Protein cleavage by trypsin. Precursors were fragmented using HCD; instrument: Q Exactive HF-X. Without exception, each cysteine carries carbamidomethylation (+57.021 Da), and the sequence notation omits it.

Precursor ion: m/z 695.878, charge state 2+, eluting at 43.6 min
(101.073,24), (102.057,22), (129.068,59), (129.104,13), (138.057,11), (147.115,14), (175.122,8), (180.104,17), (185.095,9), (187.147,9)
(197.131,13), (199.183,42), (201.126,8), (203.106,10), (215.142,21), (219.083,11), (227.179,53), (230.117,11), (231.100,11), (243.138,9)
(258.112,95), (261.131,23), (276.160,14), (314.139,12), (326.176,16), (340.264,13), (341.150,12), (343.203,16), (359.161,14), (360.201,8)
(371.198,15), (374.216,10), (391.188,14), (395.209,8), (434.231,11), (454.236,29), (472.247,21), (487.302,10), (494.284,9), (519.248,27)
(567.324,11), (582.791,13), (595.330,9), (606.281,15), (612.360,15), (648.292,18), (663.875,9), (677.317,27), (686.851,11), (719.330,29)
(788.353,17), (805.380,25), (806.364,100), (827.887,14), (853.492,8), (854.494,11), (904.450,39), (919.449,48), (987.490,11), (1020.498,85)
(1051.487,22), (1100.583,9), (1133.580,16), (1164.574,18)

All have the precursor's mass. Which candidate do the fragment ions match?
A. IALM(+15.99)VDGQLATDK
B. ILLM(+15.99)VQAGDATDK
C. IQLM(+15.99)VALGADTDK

B. Counting the matched b and y ions gives 2 for A, 12 for B and 2 for C.

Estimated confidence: very strong
Explained peaks: 101.073 -> Imm-Q, 129.104 -> y_1-H2O, 147.115 -> y_1, 199.183 -> a_2, 227.179 -> b_2, 340.264 -> b_3, 360.201 -> int(LM(+15.99)V), 374.216 -> int(LLM(+15.99)), 434.231 -> y_4, 487.302 -> b_4, 582.791 -> y_11++, 606.281 -> y_6, 663.875 -> precursor-CH4SO++, 677.317 -> y_7, 788.353 -> y_8-NH3, 805.380 -> y_8, 904.450 -> y_9, 987.490 -> y_10-CH4SO, 1051.487 -> y_10, 1164.574 -> y_11
Apparently also in the isolation window: GAEITISAEGADEK/2 at m/z 695.85, with 129.068 -> b_2, 258.112 -> b_3, 276.160 -> y_2, 371.198 -> b_4, 391.188 -> y_3, 472.247 -> b_5, 519.248 -> y_5, 648.292 -> y_6, 719.330 -> y_7, 806.364 -> y_8, 919.449 -> y_9, 1020.498 -> y_10, 1133.580 -> y_11